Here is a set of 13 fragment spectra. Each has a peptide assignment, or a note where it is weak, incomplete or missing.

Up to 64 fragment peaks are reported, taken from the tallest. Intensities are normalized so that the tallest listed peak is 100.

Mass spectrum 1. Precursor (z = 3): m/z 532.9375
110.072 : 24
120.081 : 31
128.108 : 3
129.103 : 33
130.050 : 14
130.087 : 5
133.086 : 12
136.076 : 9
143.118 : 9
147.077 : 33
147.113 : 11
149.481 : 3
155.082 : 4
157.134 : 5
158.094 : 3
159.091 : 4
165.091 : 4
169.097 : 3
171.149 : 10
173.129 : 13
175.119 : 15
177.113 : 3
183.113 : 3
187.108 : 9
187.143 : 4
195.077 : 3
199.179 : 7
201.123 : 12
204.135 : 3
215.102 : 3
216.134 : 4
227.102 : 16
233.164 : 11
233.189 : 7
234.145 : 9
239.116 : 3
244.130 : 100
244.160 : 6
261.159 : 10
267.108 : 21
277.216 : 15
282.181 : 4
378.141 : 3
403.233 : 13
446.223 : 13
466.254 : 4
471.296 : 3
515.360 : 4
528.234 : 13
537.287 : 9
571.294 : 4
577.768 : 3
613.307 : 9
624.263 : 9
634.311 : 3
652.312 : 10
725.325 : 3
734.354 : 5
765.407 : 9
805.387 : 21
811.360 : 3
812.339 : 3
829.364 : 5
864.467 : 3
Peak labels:
* 147.08 = y1 +Q
* 244.13 = y2 +P
* 267.11 = b2 +HE
* 624.26 = b5 +ELD
* 812.34 = b7 +TS
* 528.23 = b9++ +KD
* 577.77 = b10++ +V
* 130.05 = y1-NH3
* 227.10 = y2-NH3
* 378.14 = b3-H2O
* 239.12 = a2
* 110.07 = immonium H
Hits:
1) HEELDTSKDVVVPQ as its M+1 isotope: high, 99%
Matched intensity: 37%

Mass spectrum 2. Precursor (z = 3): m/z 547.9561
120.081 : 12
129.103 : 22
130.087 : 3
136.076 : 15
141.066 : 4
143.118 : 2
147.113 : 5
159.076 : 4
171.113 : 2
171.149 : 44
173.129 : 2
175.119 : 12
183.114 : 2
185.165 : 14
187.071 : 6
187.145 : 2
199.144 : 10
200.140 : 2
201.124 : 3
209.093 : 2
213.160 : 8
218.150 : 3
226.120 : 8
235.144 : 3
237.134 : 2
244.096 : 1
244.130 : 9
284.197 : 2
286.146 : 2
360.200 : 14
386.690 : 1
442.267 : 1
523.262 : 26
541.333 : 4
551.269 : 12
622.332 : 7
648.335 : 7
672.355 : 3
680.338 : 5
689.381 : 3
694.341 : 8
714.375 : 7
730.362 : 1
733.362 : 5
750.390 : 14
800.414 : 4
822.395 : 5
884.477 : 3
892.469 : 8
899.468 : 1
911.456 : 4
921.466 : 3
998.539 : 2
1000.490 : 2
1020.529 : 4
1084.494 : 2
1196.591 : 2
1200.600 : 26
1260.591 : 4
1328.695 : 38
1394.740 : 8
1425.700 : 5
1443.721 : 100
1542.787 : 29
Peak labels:
* 175.12 = y1 +R
* 360.20 = y4 +GGA
* 523.26 = y5 +Y
* 622.33 = y6 +V
* 750.39 = y7 +Q
* 1000.49 = y9 +LD(+21.98)
* 551.27 = y10++ +T
* 1200.60 = y11 +V
* 1328.70 = y12 +K
* 1443.72 = y13 +D
* 1542.79 = y14 +V
* 199.14 = b2 +VV
* 442.27 = b4 +DK
* 541.33 = b5 +V
* 892.47 = b8 +TLD(+21.98)
* 1020.53 = b9 +Q
* 733.36 = y7-NH3
* 1084.49 = y10-NH3
* 1425.70 = y13-H2O
* 171.15 = a2
* 173.13 = internal VT-CO
* 183.11 = internal VT-H2O
* 201.12 = internal VT
* 244.13 = internal DK
* 136.08 = immonium Y
Hits:
1) VVDKVTLDQVYGGAR and a sodium ion in place of a proton (+21.982 Da), position not fixed by the fragments: fairly high, 90%

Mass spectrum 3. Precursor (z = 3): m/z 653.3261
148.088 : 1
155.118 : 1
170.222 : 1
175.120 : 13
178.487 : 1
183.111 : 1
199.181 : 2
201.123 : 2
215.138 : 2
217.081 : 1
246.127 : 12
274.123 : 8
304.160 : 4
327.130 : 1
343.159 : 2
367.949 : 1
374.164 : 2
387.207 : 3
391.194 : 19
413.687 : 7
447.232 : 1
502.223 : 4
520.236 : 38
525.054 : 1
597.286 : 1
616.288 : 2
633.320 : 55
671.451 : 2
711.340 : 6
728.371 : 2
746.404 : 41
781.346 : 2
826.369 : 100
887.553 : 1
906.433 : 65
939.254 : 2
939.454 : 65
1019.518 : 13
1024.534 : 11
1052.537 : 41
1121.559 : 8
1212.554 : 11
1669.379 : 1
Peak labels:
* 175.12 = y1 +R
* 304.16 = y2 +E
* 391.19 = y3 +S
* 520.24 = y4 +E
* 633.32 = y5 +L
* 746.40 = y6 +L
* 906.43 = y7 +C(+57.02)
* 1019.52 = y8 +L
* 711.34 = b6
* 826.37 = b7 +D
* 413.69 = b7++
* 939.45 = b8 +I
* 1052.54 = b9 +L
* 374.16 = y3-NH3
* 502.22 = y4-H2O
* 616.29 = y5-NH3
* 217.08 = internal ES
* 246.13 = internal LC(+57.02)-CO
* 274.12 = internal LC(+57.02)
* 387.21 = internal ILC(+57.02)
Hits:
1) (+57.02)-GPVREDDILC(+57.02)LLESER: low, 55%
2) GPVRED(+57.02)DILC(+57.02)LLESER: very low, 5%
3) GPVRE(+57.02)DDILC(+57.02)LLESER: very low, 5%
The fragments leave the site open.

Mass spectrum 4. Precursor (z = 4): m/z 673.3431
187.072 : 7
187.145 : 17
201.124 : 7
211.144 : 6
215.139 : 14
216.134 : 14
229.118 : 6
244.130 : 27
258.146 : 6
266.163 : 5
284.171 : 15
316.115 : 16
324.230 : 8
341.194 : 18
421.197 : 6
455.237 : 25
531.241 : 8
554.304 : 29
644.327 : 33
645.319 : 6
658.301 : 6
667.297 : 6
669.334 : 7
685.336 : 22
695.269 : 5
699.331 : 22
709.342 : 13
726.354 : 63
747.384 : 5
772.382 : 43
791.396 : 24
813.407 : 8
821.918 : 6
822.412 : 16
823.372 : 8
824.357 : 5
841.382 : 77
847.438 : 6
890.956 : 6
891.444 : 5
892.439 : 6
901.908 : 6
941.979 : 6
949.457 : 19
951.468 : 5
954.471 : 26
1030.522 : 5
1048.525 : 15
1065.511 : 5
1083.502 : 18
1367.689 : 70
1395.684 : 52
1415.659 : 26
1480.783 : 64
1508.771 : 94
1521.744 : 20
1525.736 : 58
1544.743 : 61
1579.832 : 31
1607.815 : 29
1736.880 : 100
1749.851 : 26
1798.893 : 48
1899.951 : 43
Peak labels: nothing assigned
Hits: no reliable match

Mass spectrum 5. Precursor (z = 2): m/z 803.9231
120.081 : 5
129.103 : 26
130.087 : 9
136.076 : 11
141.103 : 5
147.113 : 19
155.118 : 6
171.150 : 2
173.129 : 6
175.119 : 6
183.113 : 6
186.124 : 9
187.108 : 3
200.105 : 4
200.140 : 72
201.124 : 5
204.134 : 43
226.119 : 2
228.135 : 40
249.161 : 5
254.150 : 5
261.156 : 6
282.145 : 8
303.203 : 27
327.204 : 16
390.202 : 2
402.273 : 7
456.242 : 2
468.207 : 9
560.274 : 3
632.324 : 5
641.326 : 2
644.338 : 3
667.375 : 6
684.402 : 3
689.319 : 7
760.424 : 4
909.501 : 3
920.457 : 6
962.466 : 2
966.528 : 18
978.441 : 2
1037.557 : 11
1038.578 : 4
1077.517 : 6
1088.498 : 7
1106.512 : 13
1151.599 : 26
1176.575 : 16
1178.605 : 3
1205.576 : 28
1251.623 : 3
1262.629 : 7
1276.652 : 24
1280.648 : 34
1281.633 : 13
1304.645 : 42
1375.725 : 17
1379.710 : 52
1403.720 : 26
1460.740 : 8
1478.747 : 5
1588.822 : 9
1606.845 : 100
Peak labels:
* 147.11 = y1 +K
* 204.13 = y2 +G
* 303.20 = y3 +V
* 402.27 = y4 +V
* 909.50 = y9
* 966.53 = y10 +G
* 1037.56 = y11 +A
* 1151.60 = y12 +N
* 1280.65 = y13 +E
* 1379.71 = y14 +V
* 228.14 = b2 +NI
* 327.20 = b3 +V
* 456.24 = b4 +E
* 641.33 = b6 +NA
* 962.47 = b9 +GLE(+21.98)
* 1106.51 = b11 +GS
* 1205.58 = b12 +V
* 1304.65 = b13 +V
* 1403.72 = b14 +V
* 1460.74 = b15 +G
* 129.10 = y1-H2O
* 130.09 = y1-NH3
* 186.12 = y2-H2O
* 187.11 = y2-NH3
* 390.20 = y8-NH3++
* 1262.63 = y13-H2O
* 1088.50 = b11-H2O
* 200.14 = a2
* 1276.65 = a13
* 1375.73 = a14
* 1606.85 = precursor
Hits:
1) NIVENAGLEGSVVVGK + a sodium ion in place of a proton (+21.982 Da) (site open): fairly high, 90%

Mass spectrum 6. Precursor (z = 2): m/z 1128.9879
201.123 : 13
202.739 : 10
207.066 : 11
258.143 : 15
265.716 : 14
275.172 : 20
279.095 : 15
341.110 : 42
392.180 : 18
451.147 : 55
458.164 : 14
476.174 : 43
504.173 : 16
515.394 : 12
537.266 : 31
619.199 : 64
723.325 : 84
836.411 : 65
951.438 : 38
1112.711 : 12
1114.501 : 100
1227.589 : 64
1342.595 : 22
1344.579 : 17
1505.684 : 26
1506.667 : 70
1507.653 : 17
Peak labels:
* 275.17 = y2 +QK
* 537.27 = y4 +FD
* 723.33 = y6 +GE
* 836.41 = y7 +L
* 951.44 = y8 +D
* 1114.50 = y9 +Y
* 1227.59 = y10 +L
* 1342.60 = y11 +D
* 1505.68 = y12 +Y
* 258.14 = y2-NH3
* 341.11 = b4-H2O
* 504.17 = b5-H2O
* 619.20 = b6-H2O
* 279.10 = internal YD
* 392.18 = internal YDI
* 451.15 = internal N(+0.98)GYD
Hits:
1) EGN(+0.98)GYDIYDLYDLGEFDQK as its M+2 isotope: fairly high, 90%
Matched intensity: 74%

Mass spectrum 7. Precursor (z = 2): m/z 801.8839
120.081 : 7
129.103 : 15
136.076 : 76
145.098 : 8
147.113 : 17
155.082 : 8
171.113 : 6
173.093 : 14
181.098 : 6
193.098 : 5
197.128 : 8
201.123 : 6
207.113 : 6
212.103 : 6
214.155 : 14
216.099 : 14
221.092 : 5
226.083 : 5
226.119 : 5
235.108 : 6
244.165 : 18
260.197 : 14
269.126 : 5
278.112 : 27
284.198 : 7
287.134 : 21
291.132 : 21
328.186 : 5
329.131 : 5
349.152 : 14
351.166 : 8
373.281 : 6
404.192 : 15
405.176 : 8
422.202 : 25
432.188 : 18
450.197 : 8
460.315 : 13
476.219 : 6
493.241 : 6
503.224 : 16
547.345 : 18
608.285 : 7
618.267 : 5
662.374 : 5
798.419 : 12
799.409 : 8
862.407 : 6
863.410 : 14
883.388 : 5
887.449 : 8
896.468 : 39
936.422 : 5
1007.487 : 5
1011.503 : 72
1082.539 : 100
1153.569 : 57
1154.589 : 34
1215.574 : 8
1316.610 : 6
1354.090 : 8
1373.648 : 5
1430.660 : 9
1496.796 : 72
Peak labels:
* 147.11 = y1 +K
* 260.20 = y2 +L
* 373.28 = y3 +L
* 460.32 = y4 +S
* 547.35 = y5 +S
* 662.37 = y6 +D
* 896.47 = y8 +FS
* 1011.50 = y9 +D
* 1082.54 = y10 +A
* 1153.57 = y11 +A
* 1373.65 = y13 +GY
* 1430.66 = y14 +G
* 173.09 = b2 +AT
* 287.13 = b4 +GG
* 450.20 = b5 +Y
* 129.10 = y1-H2O
* 155.08 = b2-H2O
* 212.10 = b3-H2O
* 269.13 = b4-H2O
* 432.19 = b5-H2O
* 503.22 = b6-H2O
* 145.10 = a2
* 422.20 = a5
* 193.10 = internal GY-CO
* 201.12 = internal SL
* 207.11 = internal YA-CO
* 216.10 = internal TGG
* 221.09 = internal GY
* 235.11 = internal YA
* 278.11 = internal GGY
* 349.15 = internal GGYA
* 405.18 = internal AADF
* 120.08 = immonium F
* 136.08 = immonium Y
Hits:
1) ATGGYAADFSDSSLLK: high, 99%
Matched intensity: 67%; Peptide ends: one end was not made by the enzyme

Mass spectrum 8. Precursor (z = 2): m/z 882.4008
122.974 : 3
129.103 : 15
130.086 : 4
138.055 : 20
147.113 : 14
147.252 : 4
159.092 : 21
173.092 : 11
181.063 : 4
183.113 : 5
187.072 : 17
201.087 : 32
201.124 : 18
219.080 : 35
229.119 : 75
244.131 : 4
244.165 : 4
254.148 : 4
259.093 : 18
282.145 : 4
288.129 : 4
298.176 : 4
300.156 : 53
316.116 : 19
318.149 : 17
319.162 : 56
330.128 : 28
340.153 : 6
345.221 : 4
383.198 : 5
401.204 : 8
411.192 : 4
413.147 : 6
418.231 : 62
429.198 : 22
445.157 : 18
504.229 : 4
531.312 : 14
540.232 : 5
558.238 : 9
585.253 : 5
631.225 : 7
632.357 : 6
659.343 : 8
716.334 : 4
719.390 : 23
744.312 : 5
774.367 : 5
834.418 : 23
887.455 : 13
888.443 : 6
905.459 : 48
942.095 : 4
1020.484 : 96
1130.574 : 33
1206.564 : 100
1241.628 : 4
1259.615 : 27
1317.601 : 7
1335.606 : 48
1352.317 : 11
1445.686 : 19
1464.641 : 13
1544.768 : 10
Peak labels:
* 147.11 = y1 +K
* 1206.56 = y10
* 1335.61 = y11 +E
* 1464.64 = y12 +E
* 300.16 = b3 +TTP
* 429.20 = b4 +E
* 558.24 = b5 +E
* 129.10 = y1-H2O
* 130.09 = y1-NH3
* 201.12 = y2-NH3
* 1317.60 = y11-H2O
* 282.15 = b3-H2O
* 411.19 = b4-H2O
* 540.23 = b5-H2O
* 401.20 = a4
Hits:
1) TTPEEPRAEM(+15.99)EQMAK: low, 50%
2) TTPEEPRAEMEQM(+15.99)AK: very low, 20%
The fragments leave the site open.

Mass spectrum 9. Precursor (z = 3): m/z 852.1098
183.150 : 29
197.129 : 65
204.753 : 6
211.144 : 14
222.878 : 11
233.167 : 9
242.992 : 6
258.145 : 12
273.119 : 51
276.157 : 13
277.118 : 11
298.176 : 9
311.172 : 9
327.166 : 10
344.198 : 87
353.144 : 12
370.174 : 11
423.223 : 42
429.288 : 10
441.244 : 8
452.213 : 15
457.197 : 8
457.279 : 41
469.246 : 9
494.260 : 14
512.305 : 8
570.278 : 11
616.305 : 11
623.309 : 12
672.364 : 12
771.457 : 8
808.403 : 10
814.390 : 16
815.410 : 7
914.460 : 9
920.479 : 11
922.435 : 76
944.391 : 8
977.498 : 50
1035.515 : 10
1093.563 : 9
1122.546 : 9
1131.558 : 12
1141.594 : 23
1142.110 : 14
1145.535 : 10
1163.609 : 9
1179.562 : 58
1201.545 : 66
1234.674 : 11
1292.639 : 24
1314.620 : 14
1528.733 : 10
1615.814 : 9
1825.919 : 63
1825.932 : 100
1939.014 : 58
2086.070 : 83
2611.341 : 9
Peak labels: nothing assigned
Hits: not identified

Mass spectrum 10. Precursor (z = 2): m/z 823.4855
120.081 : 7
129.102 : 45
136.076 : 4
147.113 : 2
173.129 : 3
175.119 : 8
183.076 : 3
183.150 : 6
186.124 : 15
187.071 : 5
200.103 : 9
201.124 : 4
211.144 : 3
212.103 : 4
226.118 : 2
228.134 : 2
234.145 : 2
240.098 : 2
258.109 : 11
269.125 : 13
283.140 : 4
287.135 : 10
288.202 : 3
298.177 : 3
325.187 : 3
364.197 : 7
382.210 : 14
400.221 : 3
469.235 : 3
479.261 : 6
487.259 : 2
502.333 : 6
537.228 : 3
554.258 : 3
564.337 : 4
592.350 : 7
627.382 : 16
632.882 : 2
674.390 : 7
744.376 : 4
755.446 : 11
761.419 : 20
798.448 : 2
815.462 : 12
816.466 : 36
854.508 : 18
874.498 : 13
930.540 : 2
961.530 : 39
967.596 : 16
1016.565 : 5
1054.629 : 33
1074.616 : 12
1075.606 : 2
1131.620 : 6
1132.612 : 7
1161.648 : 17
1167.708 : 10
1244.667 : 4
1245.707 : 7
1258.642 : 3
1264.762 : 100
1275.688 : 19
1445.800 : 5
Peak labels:
* 175.12 = y1 +R
* 288.20 = y2 +L
* 627.38 = y5 +PEI
* 755.45 = y6 +Q
* 854.51 = y7 +V
* 967.60 = y8 +L
* 1054.63 = y9 +S
* 1167.71 = y10 +L
* 1264.76 = y11 +P
* 632.88 = y11++
* 382.21 = b4
* 479.26 = b5 +P
* 592.35 = b6 +L
* 364.20 = b4-H2O
* 874.50 = b9-NH3
* 226.12 = a3
* 173.13 = internal LS-CO
* 183.15 = internal PL-CO
* 186.12 = internal GK
* 201.12 = internal LS
* 211.14 = internal PL
* 228.13 = internal VQ
* 283.14 = internal N(-17.03)GK
* 298.18 = internal PLS
* 325.19 = internal VQP
Hits:
1) VN(-17.03)GKPLSLVQPEILR: medium, 65%

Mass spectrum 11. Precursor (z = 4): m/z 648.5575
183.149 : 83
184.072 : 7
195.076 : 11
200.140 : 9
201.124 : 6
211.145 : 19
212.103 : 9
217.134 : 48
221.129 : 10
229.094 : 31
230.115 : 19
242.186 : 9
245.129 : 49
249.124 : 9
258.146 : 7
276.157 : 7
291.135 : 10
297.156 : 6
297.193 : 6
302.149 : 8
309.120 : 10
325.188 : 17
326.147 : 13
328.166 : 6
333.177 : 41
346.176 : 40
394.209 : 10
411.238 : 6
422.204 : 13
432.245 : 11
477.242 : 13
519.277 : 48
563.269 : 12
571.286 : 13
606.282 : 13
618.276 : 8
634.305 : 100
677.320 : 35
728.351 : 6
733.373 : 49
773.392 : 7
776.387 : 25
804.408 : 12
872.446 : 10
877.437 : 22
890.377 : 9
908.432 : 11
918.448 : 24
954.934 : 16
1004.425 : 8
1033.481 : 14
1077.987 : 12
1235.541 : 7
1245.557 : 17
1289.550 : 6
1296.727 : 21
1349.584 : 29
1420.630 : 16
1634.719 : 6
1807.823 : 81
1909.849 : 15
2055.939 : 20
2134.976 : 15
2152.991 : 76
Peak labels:
* 276.16 = y2 +EK
* 333.18 = y3 +G
* 432.25 = y4 +V
* 519.28 = y5 +S
* 634.31 = y6 +D
* 733.37 = y7 +V
* 804.41 = y8 +A
* 918.45 = y9 +N
* 1033.48 = y10 +D
* 1245.56 = y12 +PD
* 1807.82 = y17
* 954.93 = y18++ +T
* 2055.94 = y19 +F
* 2152.99 = y20 +P
* 229.09 = b3 +GGN
* 326.15 = b4 +P
* 258.15 = y2-H2O
* 2134.98 = y20-H2O
* 309.12 = b4-NH3
* 422.20 = b5-NH3
* 183.15 = internal PI-CO
* 211.15 = internal PI
* 212.10 = internal NP
* 217.13 = internal PF-CO
* 221.13 = internal FT-CO
* 245.13 = internal PF
* 249.12 = internal FT
* 325.19 = internal NPI
* 328.17 = internal PFT-H2O
* 346.18 = internal PFT
* 563.27 = internal PGHRD
Hits:
1) GGNPIPFTPGHRDPDDNAVDSVGEK: high, 99%
Matched intensity: 69%; Peptide ends: one end was not made by the enzyme

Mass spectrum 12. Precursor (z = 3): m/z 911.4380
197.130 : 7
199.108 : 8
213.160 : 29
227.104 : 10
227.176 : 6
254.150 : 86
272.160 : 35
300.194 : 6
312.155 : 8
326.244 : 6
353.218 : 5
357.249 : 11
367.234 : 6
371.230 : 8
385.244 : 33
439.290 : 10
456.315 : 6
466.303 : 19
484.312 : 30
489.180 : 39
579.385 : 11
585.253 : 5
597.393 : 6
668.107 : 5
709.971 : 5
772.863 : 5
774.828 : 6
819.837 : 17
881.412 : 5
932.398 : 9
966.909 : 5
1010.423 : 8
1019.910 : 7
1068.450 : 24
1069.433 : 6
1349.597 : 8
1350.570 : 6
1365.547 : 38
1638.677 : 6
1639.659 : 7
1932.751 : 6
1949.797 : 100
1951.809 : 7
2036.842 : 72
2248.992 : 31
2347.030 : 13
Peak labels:
* 489.18 = y4
* 932.40 = y8
* 1638.68 = y15
* 1949.80 = y18 +PVD
* 2036.84 = y19 +S
* 2248.99 = y21 +LV
* 272.16 = b3 +GTL
* 385.24 = b4 +L
* 484.31 = b5 +V
* 597.39 = b6 +L
* 1932.75 = y18-NH3
* 254.15 = b3-H2O
* 367.23 = b4-H2O
* 466.30 = b5-H2O
* 579.39 = b6-H2O
* 357.25 = a4
* 456.32 = a5
* 197.13 = internal PV
* 199.11 = internal PE-CO
* 213.16 = internal LV
* 227.10 = internal PE
* 227.18 = internal LL
* 300.19 = internal LVS
* 312.16 = internal PVD
* 326.24 = internal LLV
Hits:
1) GTLLVLVSPVDGSEPIANPFAQPEED + a calcium ion in place of two protons (+37.947 Da) (site open): low, 40%

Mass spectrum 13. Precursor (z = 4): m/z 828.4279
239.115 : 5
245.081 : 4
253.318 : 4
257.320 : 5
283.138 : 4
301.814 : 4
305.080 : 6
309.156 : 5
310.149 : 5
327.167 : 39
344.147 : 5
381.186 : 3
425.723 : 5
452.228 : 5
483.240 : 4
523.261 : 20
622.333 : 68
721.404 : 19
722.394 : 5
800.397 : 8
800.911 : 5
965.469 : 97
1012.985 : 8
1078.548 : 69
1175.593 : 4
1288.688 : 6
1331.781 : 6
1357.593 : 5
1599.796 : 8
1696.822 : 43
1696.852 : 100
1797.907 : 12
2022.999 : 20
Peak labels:
* 1599.80 = y16
* 800.40 = y16++
* 1696.85 = y17 +P
* 1797.91 = y18 +T
* 2023.00 = y20 +PQ
* 239.12 = b2 +TH
* 310.15 = b3 +A
* 381.19 = b4 +A
* 452.23 = b5 +A
* 523.26 = b6 +A
* 622.33 = b7 +V
* 721.40 = b8 +V
* 425.72 = b9++ +E
* 965.47 = b10 +D
* 483.24 = b10++
* 1078.55 = b11 +I
* 1175.59 = b12 +P
* 1288.69 = b13 +L
* 309.16 = internal PQT-H2O
* 327.17 = internal PQT
* 344.15 = internal VED
Hits:
1) THAAAAVVEDIPLPQTPPPSSVATSHNTTATTK: fairly high, 90%
Matched intensity: 84%; Peptide ends: one end was not made by the enzyme

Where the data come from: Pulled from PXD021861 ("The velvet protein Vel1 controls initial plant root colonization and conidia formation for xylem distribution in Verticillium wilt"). Material from Verticillium dahliae JR2 was analysed. The digest was prepared with trypsin. The instrument used was Q Exactive HF. Note that fragments of known charge are reported as if singly charged.